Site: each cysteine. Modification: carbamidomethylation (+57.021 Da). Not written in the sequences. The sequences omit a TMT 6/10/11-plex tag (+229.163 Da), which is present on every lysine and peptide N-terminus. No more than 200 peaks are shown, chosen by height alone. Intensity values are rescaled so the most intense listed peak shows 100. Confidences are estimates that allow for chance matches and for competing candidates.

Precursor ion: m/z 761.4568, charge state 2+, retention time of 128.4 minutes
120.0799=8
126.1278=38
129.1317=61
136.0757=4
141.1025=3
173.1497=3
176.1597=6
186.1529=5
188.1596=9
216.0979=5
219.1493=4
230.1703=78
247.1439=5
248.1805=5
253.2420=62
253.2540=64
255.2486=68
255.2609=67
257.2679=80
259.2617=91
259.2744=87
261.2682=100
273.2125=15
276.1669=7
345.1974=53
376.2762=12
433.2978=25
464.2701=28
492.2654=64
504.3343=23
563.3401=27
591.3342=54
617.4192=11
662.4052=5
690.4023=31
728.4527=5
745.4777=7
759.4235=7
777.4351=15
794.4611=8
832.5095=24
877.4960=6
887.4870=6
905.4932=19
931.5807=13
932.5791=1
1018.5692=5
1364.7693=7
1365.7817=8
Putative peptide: DFVVSQLAGK
Certainty: 99%
Modified residues: only the fixed ones | Theoretical neutral mass: 1520.8968 Da | Mass error: +1.5 ppm | Explained intensity: 47% | Bonds covered: 9 of 9 | Protein match: Large ribosomal subunit protein mL44 (MGAL_10B017373, A0A8B6EE83) | Residues: 275-284 | Taxon: Mytilus galloprovincialis | Order not fixed by the main ion series: none
Marked peaks: 230.1703 intact tag | 492.2654 b2 | 129.1317 reporter ion | 591.3342 b3 | 345.1974 b1 | 126.1278 reporter ion | 690.4023 b4 | 464.2701 a2 | 563.3401 a3 | 433.2978 y2 | 832.5095 y6 | 504.3343 y3 | 905.4932 b6 | 777.4351 b5 | 931.5807 y7 | 376.2762 y1 | 617.4192 y4 | 120.0799 imm F | 745.4777 y5 | 759.4235 b5-H2O | 877.4960 a6 | 887.4870 b6-H2O | 1018.5692 b7 | 662.4052 a4 | 728.4527 y5-NH3 | 932.5791 y7 isotope

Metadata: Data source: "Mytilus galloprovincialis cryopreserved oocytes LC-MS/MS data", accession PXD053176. Origin (species): Mytilus galloprovincialis. Sample details: material: oocytes; multiplexed conditions: seawater control, DMSO 1.5 M, ethylene glycol 1.5 M, each cryoprotectant with flash freezing or monitored slow freezing; fraction: 6. Proteolysis was carried out with trypsin. The instrument used was LTQ Orbitrap Elite.